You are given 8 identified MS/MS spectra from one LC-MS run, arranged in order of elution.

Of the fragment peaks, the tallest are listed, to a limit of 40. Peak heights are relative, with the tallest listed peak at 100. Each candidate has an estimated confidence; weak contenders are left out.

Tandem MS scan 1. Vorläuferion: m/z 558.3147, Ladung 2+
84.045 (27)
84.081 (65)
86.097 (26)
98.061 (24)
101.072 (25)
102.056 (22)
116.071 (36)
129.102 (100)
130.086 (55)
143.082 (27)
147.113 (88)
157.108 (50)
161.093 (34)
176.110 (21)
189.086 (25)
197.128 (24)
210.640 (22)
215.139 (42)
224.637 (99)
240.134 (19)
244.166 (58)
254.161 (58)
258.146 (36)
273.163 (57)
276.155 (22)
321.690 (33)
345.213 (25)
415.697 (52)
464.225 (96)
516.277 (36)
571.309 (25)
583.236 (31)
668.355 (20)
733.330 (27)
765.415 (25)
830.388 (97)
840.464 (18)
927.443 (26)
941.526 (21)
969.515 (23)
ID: RPPPPPPTEK 99%
Explained peaks:
mz,ion
147.113,y1
276.155,y2
571.309,y5
668.355,y6
765.415,y7
254.161,b2
273.163,b5++
321.690,b6++
969.515,b9
129.102,y1-H2O
130.086,y1-NH3
258.146,y2-H2O
941.526,a9
84.045,immonium E-H2O
84.081,immonium K-NH3
102.056,immonium E

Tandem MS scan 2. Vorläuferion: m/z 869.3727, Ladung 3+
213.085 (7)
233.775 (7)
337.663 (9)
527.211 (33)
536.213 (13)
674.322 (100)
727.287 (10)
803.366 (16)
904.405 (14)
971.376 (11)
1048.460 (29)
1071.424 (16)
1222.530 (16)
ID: HETETENETLAESSGSTEPNSNSR 90%
Explained peaks:
mz,ion
674.322,y6
337.663,y6++
803.366,y7
904.405,y8
1048.460,y10
1222.530,y12
727.287,b6
1071.424,b9
536.213,b9++
527.211,b9-H2O++

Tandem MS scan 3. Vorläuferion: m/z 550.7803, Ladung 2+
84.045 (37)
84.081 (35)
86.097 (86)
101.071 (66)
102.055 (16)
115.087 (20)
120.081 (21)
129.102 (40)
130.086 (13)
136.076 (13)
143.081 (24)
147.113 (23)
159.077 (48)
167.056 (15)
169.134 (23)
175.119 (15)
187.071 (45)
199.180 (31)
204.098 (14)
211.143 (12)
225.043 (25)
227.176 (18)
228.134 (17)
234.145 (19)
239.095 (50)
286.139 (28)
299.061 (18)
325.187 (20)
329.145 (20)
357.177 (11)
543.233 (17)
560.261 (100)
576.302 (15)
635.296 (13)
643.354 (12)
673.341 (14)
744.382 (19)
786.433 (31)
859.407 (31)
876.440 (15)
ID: AAVDAIPQC(+57.02)R 99%
Explained peaks:
mz,ion
175.119,y1
560.261,y4
673.341,y5
744.382,y6
859.407,y7
143.081,b2
357.177,b4
543.233,y4-NH3
115.087,a2
286.139,int. AVD
84.045,immonium Q-NH3
86.097,immonium L/I
101.071,immonium Q

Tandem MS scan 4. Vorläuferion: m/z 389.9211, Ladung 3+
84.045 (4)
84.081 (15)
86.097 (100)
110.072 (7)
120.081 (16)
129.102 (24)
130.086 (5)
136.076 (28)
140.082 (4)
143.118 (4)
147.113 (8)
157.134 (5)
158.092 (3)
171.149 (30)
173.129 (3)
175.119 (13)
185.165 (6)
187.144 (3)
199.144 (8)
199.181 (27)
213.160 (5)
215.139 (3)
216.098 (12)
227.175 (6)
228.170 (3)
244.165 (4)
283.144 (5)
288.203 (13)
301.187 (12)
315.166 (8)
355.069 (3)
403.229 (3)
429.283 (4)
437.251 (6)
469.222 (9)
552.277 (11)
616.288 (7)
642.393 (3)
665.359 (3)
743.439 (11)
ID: VVLITNVKPGK 99%
Explained peaks:
mz,ion
147.113,y1
301.187,y3
429.283,y4
642.393,y6
743.439,y7
199.144,b2
129.102,y1-H2O
130.086,y1-NH3
171.149,a2
185.165,int. VL-CO
187.144,int. IT-CO
199.181,int. LI-CO
213.160,int. VL
215.139,int. IT
216.098,int. TN
227.175,int. LI
228.170,int. VK
315.166,int. TNV
84.081,immonium K-NH3
86.097,immonium L/I

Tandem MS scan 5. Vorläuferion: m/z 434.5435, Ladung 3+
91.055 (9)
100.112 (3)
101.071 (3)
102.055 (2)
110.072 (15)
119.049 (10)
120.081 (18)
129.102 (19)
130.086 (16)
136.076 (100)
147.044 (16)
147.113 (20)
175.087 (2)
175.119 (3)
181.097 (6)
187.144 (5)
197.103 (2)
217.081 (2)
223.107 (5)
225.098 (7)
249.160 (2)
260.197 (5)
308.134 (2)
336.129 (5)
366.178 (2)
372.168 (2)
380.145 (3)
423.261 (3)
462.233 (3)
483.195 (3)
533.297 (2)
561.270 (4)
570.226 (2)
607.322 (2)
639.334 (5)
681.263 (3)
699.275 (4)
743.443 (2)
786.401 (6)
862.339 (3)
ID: YQSHFSEYIK 99%
Explained peaks:
mz,ion
147.113,y1
260.197,y2
423.261,y3
639.334,y5
786.401,y6
462.233,y7++
129.102,y1-H2O
130.086,y1-NH3
561.270,y9-NH3++
862.339,b7-NH3
197.103,int. SH-CO
217.081,int. SE
225.098,int. SH
372.168,int. SHF
380.145,int. SEY
101.071,immonium Q
102.055,immonium E
110.072,immonium H
120.081,immonium F
136.076,immonium Y

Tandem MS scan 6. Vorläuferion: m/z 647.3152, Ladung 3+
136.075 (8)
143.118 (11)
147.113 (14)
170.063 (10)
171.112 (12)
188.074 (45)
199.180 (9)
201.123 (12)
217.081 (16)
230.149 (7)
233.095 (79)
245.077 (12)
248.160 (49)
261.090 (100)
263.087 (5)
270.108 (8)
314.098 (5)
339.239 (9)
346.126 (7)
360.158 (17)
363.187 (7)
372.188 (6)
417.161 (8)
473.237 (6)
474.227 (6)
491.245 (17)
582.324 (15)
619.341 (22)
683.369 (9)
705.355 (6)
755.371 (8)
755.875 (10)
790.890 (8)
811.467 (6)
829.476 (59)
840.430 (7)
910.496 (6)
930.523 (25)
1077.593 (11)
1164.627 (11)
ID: MEVATDESFTPIKQDTK 99%
Explained peaks:
mz,ion
147.113,y1
248.160,y2
363.187,y3
491.245,y4
619.341,y5
829.476,y7
930.523,y8
1077.593,y9
1164.627,y10
755.371,y13++
790.890,y14++
840.430,y15++
261.090,b2
360.158,b3
230.149,y2-H2O
473.237,y4-H2O
811.467,y7-H2O
233.095,a2
143.118,int. VA-CO
171.112,int. VA
217.081,int. TD
245.077,int. DE
339.239,int. PIK
346.126,int. TDE
372.188,int. KQD
417.161,int. ATDE
582.324,int. PIKQD
683.369,int. PIKQDT
755.875,y13++ iso1

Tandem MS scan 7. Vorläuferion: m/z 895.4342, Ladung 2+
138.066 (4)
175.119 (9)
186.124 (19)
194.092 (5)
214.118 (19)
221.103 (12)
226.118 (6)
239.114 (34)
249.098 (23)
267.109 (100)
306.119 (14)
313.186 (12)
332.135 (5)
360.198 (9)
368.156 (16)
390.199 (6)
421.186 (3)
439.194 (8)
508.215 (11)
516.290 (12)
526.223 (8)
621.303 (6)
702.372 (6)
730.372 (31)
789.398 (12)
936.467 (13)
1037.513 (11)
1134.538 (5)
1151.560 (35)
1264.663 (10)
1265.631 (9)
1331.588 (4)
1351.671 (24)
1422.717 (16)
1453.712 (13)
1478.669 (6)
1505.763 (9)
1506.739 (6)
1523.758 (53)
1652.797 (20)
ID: HETASINTFSWGVANR 99%
Explained peaks:
mz,ion
175.119,y1
360.198,y3
516.290,y5
702.372,y6
789.398,y7
936.467,y8
1037.513,y9
1151.560,y10
1351.671,y12
1422.717,y13
1523.758,y14
1652.797,y15
267.109,b2
368.156,b3
439.194,b4
526.223,b5
1331.588,b12
1134.538,y10-NH3
1505.763,y14-H2O
1506.739,y14-NH3
249.098,b2-H2O
421.186,b4-H2O
508.215,b5-H2O
621.303,b6-H2O
239.114,a2

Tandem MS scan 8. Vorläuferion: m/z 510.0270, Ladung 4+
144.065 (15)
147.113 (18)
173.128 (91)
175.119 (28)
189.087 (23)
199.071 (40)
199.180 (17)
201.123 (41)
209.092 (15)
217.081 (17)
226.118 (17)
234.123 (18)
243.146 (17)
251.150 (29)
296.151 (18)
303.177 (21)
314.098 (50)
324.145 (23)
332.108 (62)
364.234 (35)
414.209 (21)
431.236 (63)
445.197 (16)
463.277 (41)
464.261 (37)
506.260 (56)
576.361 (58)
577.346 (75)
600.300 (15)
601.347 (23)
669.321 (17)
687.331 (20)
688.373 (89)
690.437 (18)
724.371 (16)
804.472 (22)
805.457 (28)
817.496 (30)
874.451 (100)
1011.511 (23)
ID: NKLDESLLIHWSGIQQR 99%
Explained peaks:
mz,ion
175.119,y1
303.177,y2
431.236,y3
601.347,y5
688.373,y6
874.451,y7
1011.511,y8
506.260,y8++
243.146,b2
600.300,b5
687.331,b6
414.209,y3-NH3
226.118,b2-NH3
669.321,b6-H2O
314.098,int. DES-H2O
332.108,int. DES
364.234,int. LIH

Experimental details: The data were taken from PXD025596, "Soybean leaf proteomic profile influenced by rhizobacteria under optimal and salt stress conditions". The specimen is from Glycine max. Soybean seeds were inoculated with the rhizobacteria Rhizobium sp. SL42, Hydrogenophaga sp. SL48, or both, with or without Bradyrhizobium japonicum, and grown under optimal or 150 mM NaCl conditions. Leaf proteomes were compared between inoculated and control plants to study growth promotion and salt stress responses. Leaf protein extracted with a plant total protein kit after methanol/acetone washes, tryptic digestion, shotgun LC-MS/MS on Orbitrap, Mascot search against soybean RefSeq. Recorded for this sample: material: leaf; setting: growth chamber, vermiculite; time: 28 days after planting. Digest: trypsin. MS instrument: Q Exactive HF.